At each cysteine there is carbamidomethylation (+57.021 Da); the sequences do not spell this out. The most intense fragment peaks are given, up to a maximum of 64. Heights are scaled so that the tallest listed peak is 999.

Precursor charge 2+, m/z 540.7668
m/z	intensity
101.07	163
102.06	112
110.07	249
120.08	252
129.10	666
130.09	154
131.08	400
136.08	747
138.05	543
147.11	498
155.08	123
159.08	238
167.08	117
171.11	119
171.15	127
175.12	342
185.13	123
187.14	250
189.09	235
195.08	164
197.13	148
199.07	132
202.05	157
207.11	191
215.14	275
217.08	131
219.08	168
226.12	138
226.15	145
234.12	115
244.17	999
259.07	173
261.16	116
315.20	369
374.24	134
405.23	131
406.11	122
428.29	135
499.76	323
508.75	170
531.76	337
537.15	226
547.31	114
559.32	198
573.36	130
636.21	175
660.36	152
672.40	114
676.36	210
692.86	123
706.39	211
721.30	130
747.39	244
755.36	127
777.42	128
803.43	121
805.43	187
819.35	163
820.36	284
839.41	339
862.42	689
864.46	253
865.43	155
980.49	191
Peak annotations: 244.17 (y(2)) | 129.10 (y(1)-H2O) | 147.11 (y(1)) | 315.20 (y(3)) | 531.76 (parent-H2O++) | 537.15 (b(4)-NH3) | 805.43 (y(7)) | 636.21 (b(5)-NH3) | 259.07 (b(2)-NH3) | 819.35 (b(7)-H2O) | 101.07 (a(1)) | 130.09 (y(1)-NH3) | 226.15 (y(2)-H2O) | 406.11 (b(3)-NH3)
Putative IDs: {"QM(+15.99)M(+15.99)MVLAPK": "likely", "QM(+15.99)MM(+15.99)VLAPK": "unlikely"}

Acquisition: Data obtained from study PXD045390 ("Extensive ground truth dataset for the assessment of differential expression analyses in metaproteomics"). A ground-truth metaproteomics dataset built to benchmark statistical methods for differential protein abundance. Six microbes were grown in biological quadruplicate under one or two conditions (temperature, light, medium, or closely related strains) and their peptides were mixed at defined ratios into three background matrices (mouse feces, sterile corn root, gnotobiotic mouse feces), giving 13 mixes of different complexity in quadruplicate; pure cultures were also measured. Peptides were produced with trypsin as the protease. Acquisition details: instrument Orbitrap Exploris 480, fragmentation HCD.